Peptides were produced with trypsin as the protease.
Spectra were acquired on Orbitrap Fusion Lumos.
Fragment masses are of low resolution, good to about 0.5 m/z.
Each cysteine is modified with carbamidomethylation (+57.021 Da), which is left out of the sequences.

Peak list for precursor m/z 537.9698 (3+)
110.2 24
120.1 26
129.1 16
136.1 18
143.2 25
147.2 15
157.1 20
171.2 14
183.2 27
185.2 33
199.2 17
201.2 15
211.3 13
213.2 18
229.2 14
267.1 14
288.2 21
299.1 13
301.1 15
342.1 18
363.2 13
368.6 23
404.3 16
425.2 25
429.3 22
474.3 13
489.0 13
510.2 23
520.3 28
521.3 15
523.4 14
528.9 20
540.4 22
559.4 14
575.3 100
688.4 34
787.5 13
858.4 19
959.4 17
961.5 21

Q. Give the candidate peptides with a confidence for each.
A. LALNQITAVLPDESK
Assignment confidence: 99%
Other candidates: nothing close

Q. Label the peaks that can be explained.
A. 575.3 (y(5)), 688.4 (y(6)), 185.2 (b(2)), 540.4 (b(5)), 288.2 (y(5) 2+), 157.1 (a(2)), 858.4 (y(8)), 959.4 (y(9)), 129.1 (y(1)-H2O), 404.3 (b(8)-H2O 2+), 147.2 (y(1)), 787.5 (y(7)), 363.2 (y(3))

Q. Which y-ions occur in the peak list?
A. y1, y3, y5, y6, y7, y8 and y9.